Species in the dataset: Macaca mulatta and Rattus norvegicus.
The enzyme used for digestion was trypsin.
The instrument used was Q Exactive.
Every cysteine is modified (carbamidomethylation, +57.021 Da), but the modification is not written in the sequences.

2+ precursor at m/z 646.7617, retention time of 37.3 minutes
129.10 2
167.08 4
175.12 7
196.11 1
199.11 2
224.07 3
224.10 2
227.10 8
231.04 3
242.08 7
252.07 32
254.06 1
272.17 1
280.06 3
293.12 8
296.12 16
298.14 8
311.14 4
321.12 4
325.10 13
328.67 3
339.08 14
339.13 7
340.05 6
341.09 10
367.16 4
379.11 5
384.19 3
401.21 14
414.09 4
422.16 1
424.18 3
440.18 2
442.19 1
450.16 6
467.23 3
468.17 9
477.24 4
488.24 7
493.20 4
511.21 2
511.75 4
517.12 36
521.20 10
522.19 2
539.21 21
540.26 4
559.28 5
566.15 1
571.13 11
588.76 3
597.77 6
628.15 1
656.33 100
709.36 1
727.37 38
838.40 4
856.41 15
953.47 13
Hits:
* DGS[Phospho]PEAPASPER: 99%
Modifications: phosphorylation on S3
Calculated mass: 1291.5082 Da
Precursor mass error: +0.5 ppm
Order not fixed by the main ion series: D1-S3, P10-E11
Peak identities: 175.12 y1, 401.21 y3, 488.24 y4, 559.28 y5, 656.33 y6, 328.67 y6++, 727.37 y7, 856.41 y8, 953.47 y9, 477.24 y9++, 340.05 b3, 566.15 b5, 384.19 y3-NH3, 709.36 y7-H2O, 838.40 y8-H2O, 511.75 y10-H3PO4++, 540.26 y11-H3PO4++, 242.08 b3-H3PO4, 339.13 b4-H3PO4, 468.17 b5-H3PO4, 539.21 b6-H3PO4, 597.77 p-H3PO4++, 199.11 int(PE-CO), 227.10 int(PE), 298.14 int(PEA)